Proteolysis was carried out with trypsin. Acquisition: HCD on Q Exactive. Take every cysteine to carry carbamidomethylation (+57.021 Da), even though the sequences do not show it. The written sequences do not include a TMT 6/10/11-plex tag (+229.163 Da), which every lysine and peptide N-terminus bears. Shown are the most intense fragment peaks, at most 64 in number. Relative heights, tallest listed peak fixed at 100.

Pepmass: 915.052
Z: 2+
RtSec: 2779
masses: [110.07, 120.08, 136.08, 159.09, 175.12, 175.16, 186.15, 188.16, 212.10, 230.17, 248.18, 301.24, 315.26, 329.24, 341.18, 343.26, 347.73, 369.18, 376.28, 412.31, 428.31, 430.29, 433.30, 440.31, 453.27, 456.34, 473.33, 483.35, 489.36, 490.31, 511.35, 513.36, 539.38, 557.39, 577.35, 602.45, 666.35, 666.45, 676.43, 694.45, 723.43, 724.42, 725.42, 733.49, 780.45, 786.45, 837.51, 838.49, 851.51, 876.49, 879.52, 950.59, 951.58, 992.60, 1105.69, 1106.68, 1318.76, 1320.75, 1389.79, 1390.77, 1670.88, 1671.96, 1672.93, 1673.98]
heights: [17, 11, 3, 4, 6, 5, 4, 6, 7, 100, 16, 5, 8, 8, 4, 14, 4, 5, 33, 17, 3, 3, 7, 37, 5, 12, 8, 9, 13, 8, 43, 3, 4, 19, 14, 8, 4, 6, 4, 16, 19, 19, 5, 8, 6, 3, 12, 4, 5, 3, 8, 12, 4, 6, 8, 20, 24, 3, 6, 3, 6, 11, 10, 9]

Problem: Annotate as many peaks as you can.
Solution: 376.28 (y1) | 433.30 (y2) | 490.31 (y3) | 577.35 (y4) | 724.42 (y5) | 837.51 (y6) | 950.59 (y7) | 1106.68 (y9) | 1318.76 (y11) | 1389.79 (y12) | 440.31 (b2) | 511.35 (b3) | 723.43 (b5) | 780.45 (b6) | 879.52 (b7) | 992.60 (b8) | 1105.69 (b9) | 412.31 (a2) | 483.35 (a3) | 369.18 (int(PDGV)) | 120.08 (imm F) | 230.17 (cleaved tag)

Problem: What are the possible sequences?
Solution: PLAPDGVLLFSGGK
Assignment confidence: 0.99
Close rivals: none found

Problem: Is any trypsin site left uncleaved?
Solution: None.